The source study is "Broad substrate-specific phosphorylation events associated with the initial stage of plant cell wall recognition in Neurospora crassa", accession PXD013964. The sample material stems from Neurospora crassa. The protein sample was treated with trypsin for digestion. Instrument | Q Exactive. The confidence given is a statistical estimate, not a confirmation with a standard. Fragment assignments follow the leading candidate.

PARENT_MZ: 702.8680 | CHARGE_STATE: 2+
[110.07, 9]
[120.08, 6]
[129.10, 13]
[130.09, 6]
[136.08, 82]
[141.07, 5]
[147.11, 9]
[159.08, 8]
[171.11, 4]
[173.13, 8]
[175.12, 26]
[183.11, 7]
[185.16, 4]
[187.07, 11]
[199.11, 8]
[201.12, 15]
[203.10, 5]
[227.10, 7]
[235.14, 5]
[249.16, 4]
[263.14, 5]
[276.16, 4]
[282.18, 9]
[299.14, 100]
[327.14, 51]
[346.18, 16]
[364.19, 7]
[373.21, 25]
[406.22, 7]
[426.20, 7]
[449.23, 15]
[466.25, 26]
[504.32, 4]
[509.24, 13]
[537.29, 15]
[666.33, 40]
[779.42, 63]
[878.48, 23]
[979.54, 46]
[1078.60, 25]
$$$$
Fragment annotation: nothing assigned
Candidate: unassigned
Observed mass: 1403.721 Da